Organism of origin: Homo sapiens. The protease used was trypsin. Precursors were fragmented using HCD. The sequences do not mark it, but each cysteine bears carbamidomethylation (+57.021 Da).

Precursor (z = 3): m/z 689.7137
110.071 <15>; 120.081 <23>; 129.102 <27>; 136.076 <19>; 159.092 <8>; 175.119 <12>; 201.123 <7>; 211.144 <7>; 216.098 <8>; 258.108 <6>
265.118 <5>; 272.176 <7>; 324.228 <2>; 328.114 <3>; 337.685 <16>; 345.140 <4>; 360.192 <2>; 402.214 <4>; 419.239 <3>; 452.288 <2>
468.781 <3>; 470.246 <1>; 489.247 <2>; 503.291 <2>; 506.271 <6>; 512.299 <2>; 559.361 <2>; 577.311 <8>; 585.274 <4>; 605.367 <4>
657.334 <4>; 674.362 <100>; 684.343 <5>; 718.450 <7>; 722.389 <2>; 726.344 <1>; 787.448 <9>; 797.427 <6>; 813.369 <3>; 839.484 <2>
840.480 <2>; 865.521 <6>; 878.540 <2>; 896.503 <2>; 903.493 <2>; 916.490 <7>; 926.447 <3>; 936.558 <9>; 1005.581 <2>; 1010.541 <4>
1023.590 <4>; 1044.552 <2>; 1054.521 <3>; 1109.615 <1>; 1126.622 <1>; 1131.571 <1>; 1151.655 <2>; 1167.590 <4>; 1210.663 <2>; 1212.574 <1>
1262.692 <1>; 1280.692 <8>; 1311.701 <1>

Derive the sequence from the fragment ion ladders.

The neutral mass of the precursor (m/z 689.7137, 3+) is 2066.119 Da.

y ladder as read from the C-terminus, with water plus a proton (19.018) as the base:
y1 175.119: +156.101 = R
y3 419.239: +244.120 = a gap (could be F + P, or L/I + M, in either order)
y4 506.271: +87.032 = S
y5 577.311: +71.040 = A
y6 674.362: +97.051 = P
y7 787.448: +113.086 = L/I
y8 916.490: +129.042 = E
y9 1044.552: +128.062 = Q
y10 1131.571: +87.019 = S
Subtract the last y ion from the whole peptide (MH+): 935.56 = a gap, left open

The b ions, taken from the N-terminus, build up from a proton (1.007):
b2 265.118: +264.111 = a gap (could be T + Y, in either order)
b ion 605.367: +340.249 = a gap, left open
b ion 718.450: +113.083 = L/I
b ion 865.521: +147.071 = F
b ion 936.558: +71.037 = A
b ion 1023.590: +87.032 = S
b ion 1151.655: +128.065 = Q
b ion 1280.692: +129.037 = E

The steps fix [264.111][340.249]LFASQELPAS[244.120]R, where a mass stands for residues that they leave open. Mass does not tell L from I, so L stands for either.

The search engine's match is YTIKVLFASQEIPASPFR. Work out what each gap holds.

264.111 Da is YT, whose residues add up to 264.111.
340.249 Da is IKV, whose residues add up to 340.247.
244.120 Da is PF, whose residues add up to 244.121.
Whole peptide: calculated 2066.120 Da, measured 2066.119.

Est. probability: 99%
Labelled peaks:
120.081,F immonium
136.076,Y immonium
175.119,y1
211.144,internal-IP
216.098,internal-SQ
258.108,internal-QE
265.118,b2
337.685,y6++
345.140,internal-SQE
360.192,b3-H2O
402.214,y3-NH3
419.239,y3
468.781,b8++
489.247,y4-NH3
503.291,b9-H2O++
506.271,y4
512.299,b9++
577.311,y5
605.367,b5
657.334,y6-NH3
674.362,y6
718.450,b6
787.448,y7
865.521,b7
916.490,y8
936.558,b8
1005.581,b9-H2O
1023.590,b9
1044.552,y9
1131.571,y10
1151.655,b10
1262.692,b11-H2O
1280.692,b11